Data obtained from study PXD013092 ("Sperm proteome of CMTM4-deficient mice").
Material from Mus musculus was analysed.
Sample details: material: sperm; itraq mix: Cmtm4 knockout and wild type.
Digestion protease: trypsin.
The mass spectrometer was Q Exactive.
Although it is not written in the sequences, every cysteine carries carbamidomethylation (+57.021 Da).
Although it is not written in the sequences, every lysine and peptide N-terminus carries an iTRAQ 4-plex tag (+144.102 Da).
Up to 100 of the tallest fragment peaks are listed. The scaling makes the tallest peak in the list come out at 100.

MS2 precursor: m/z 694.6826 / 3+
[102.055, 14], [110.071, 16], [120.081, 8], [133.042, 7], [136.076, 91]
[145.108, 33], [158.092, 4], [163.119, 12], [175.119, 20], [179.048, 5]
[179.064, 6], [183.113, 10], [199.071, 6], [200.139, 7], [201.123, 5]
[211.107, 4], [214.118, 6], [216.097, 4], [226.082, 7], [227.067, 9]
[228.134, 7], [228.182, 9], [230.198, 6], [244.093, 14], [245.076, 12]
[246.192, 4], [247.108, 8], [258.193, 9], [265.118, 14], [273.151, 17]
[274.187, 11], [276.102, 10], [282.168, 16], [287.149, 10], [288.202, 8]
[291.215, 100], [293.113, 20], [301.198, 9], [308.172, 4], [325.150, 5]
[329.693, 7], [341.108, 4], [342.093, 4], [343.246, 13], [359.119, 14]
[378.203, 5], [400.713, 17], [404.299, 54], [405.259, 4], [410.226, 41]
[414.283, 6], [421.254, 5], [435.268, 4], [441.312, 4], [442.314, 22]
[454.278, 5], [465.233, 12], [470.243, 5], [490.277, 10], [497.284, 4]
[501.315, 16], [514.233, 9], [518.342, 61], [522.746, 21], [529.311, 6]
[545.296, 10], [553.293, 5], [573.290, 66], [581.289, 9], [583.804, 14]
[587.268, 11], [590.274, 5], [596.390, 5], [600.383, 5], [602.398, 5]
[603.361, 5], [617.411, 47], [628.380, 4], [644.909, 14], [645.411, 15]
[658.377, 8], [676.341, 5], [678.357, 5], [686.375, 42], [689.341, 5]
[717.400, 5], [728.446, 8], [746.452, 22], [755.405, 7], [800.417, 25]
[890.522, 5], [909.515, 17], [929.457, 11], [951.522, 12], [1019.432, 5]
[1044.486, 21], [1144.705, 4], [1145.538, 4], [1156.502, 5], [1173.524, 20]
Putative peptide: HQYINEDEYEVNLK - confident, 99%
Modifications: only the fixed ones
Explained intensity: 70%
Source protein: Ubiquitin carboxyl-terminal hydrolase 7 (Usp7, Q6A4J8)
Residues: 1049-1062
Protein's organism: Mus musculus
Marked peaks:
- 102.055: Imm-E
- 110.071: Imm-H
- 136.076: Imm-Y
- 145.108: cleaved tag
- 200.139: internal IN-CO
- 214.118: internal VN
- 216.097: internal NE-CO
- 226.082: internal NE-H2O
- 227.067: internal ED-H2O
- 228.134: internal IN
- 244.093: internal NE
- 245.076: internal ED
- 265.118: internal EY-CO
- 274.187: y1-NH3
- 282.168: b1
- 287.149: b3^2
- 291.215: y1
- 293.113: internal EY
- 341.108: internal NED-H2O
- 359.119: internal NED
- 400.713: b5^2
- 404.299: y2
- 410.226: b2
- 465.233: b6^2
- 501.315: y3-NH3
- 514.233: b7-NH3^2
- 518.342: y3
- 522.746: b7^2
- 545.296: a3
- 573.290: b3
- 587.268: b8^2
- 600.383: y4-NH3
- 617.411: y4
- 658.377: a4
- 686.375: b4
- 728.446: y5-H2O
- 746.452: y5
- 800.417: b5
- 909.515: y6
- 929.457: b6
- 1044.486: b7
- 1145.538: a8
- 1156.502: b8-NH3
- 1173.524: b8